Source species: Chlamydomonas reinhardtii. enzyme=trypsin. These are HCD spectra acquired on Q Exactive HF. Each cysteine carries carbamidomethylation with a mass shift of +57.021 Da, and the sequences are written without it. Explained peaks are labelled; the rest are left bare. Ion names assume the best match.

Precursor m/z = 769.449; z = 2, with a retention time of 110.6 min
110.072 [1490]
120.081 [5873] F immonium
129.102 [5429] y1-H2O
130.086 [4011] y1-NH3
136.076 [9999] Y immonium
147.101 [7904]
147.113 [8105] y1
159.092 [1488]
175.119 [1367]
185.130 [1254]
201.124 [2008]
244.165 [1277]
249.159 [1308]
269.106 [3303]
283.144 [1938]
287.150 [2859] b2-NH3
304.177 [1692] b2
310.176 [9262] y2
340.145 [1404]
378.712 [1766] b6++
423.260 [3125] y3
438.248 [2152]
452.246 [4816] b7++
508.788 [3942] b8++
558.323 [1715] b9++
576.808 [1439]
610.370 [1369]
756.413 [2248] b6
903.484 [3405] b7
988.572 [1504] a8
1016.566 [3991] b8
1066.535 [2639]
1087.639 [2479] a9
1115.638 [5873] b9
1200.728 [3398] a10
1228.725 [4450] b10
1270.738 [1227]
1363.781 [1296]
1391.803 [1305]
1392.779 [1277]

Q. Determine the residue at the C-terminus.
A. Lysine (K).

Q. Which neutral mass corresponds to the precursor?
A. Multiplying (m/z − 1.00728) by 2 gives a neutral mass of 1536.883 Da.

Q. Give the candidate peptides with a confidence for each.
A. FRPVQQFIVLYK, 0.99